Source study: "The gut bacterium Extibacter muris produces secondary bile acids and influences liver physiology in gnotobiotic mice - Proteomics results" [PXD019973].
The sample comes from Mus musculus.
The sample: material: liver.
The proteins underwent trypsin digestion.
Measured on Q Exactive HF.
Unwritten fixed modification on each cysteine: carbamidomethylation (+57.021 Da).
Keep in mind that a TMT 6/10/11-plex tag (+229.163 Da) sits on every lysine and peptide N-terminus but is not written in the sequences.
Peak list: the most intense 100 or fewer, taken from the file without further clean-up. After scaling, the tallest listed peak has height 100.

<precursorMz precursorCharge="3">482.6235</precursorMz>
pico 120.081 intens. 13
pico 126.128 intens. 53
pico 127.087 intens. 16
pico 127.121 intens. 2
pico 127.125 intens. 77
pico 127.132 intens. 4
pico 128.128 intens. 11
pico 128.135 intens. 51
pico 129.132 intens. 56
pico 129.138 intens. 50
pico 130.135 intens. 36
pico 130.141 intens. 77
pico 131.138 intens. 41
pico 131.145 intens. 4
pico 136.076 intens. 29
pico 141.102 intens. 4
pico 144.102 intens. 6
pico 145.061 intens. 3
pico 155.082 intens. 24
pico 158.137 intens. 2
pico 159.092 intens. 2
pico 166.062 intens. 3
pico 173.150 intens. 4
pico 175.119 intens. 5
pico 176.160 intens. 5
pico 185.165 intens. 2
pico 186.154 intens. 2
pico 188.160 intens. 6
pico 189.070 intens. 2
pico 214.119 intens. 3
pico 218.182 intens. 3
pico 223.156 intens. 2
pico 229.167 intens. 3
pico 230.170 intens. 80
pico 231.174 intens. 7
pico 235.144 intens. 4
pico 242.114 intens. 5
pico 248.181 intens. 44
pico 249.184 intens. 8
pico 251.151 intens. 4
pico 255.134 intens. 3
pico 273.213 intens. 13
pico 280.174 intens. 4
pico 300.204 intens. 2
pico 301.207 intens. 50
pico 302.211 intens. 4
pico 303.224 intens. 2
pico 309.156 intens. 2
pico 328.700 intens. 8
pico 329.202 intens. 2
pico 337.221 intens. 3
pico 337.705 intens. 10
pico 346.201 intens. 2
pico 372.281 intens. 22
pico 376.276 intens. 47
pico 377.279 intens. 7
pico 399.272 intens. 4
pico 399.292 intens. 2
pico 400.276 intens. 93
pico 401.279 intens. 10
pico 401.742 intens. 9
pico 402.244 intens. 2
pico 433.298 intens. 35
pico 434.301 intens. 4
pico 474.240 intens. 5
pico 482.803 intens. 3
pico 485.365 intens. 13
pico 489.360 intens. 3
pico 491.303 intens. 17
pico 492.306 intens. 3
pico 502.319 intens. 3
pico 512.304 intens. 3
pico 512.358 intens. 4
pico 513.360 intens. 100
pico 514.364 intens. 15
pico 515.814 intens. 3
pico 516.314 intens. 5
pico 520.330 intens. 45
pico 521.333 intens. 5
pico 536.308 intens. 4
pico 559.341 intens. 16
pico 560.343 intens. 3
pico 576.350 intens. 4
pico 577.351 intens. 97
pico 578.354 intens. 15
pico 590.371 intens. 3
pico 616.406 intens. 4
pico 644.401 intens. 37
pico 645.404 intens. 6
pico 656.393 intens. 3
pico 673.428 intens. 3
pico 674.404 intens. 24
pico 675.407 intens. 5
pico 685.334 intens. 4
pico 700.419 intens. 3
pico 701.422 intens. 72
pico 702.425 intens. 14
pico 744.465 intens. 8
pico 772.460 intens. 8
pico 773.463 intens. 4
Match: AVIMGAPGSGK
Probability: 99%
Mods: only the fixed ones | Formula: C58[13C]8H114N14[15N]2O17S | Calculated monoisotopic mass: 1444.8478 Da | Precursor mass error: +0.6 ppm | Explained intensity: 85% | Bond coverage: 10 of 10 | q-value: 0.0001 | Protein's organism: Mus musculus
Peak labels:
376.28: y1
433.30: y2
520.33: y3
577.35: y4
674.40: y5
337.71: y5 2+
301.21: b1
400.28: b2
513.36: b3
644.40: b4
701.42: b5
772.46: b6
502.32: y3-H2O
559.34: y4-H2O
280.17: y4-H2O 2+
656.39: y5-H2O
328.70: y5-H2O 2+
273.21: a1
372.28: a2
485.37: a3
616.41: a4
673.43: a5
744.47: a6
127.09: internal-PG-CO
145.06: internal-GS
155.08: internal-PG
189.07: internal-MG
242.11: internal-PGS
230.17: whole tag
126.13: tag reporter
127.12: tag reporter
127.13: tag reporter
127.13: tag reporter
128.13: tag reporter
128.14: tag reporter
129.13: tag reporter
129.14: tag reporter
130.14: tag reporter
130.14: tag reporter
131.14: tag reporter
131.15: tag reporter
231.17: whole tag isotope
302.21: b1 isotope
329.20: y5-H2O 2+ isotope
377.28: y1 isotope
401.28: b2 isotope
434.30: y2 isotope
514.36: b3 isotope
521.33: y3 isotope
560.34: y4-H2O isotope
578.35: y4 isotope
645.40: b4 isotope
675.41: y5 isotope
702.43: b5 isotope
773.46: b6 isotope